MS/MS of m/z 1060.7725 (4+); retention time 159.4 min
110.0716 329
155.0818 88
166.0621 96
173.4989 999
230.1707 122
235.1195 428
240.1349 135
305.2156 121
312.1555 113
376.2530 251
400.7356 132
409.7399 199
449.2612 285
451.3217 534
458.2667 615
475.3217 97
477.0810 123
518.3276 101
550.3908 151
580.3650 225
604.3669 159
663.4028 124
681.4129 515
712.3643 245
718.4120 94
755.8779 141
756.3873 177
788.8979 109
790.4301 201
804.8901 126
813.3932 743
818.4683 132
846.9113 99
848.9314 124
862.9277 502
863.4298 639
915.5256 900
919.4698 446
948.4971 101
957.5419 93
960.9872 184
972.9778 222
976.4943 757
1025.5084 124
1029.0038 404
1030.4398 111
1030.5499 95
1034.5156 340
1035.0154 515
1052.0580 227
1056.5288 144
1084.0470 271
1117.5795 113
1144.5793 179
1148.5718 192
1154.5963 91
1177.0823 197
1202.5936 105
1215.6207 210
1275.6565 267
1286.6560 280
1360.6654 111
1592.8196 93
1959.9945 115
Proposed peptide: [TMTpro]-AVEGEGEPAAAHSDVLTEVEGPVDTAEASSDPHTEK[TMTpro]
Chance of being right: 99%
Mods: a TMTpro tag on the N-terminus and a TMTpro tag on K36
Chemical formula: C167[13C]14H285N43[15N]4O69
Share of listed intensity explained: 78%
Protein: A-kinase anchor protein 8 (Akap8, Q9DBR0)
Position in protein: 584-619
Precursor neutral mass: 4239.061 Da
Order taken from the database: G4-E5, G6-E7, T17-E18, P22-D24, T25-E27, A28-S29
Fragment matches:
110.0716 329 imm(H)
155.0818 88 GP internal
166.0621 96 none
173.4989 999 none
230.1707 122 none
235.1195 428 PH internal
240.1349 135 PAA internal
305.2156 121 cleaved tag
312.1555 113 PVD internal
376.2530 251 b1
400.7356 132 y4-H2O++
409.7399 199 y4++
449.2612 285 y5-H2O++
451.3217 534 y1
458.2667 615 y5++
475.3217 97 b2
477.0810 123 none
518.3276 101 none
550.3908 151 none
580.3650 225 y2
604.3669 159 b3
663.4028 124 y3-H2O
681.4129 515 y3
712.3643 245 b12++
718.4120 94 none
755.8779 141 b13++
756.3873 177 none
788.8979 109 y12++
790.4301 201 b5
804.8901 126 none
813.3932 743 b14++
818.4683 132 y4
846.9113 99 none
848.9314 124 none
862.9277 502 b15++
863.4298 639 b15++ isotope
915.5256 900 y5
919.4698 446 b16++
948.4971 101 a7
957.5419 93 none
960.9872 184 b17-H2O++
972.9778 222 y16++
976.4943 757 b7
1025.5084 124 b18-H2O++
1029.0038 404 none
1030.4398 111 none
1030.5499 95 y6
1034.5156 340 b18++
1035.0154 515 b18++ isotope
1052.0580 227 none
1056.5288 144 y28+++
1084.0470 271 b19++
1117.5795 113 y7
1144.5793 179 b9
1148.5718 192 b20++
1154.5963 91 none
1177.0823 197 b21++
1202.5936 105 none
1215.6207 210 b10
1275.6565 267 y9
1286.6560 280 b11
1360.6654 111 none
1592.8196 93 none
1959.9945 115 none

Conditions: In terms of species, the sample is from Mus musculus. Proteins were digested with trypsin. Instrument: Orbitrap Fusion, HCD.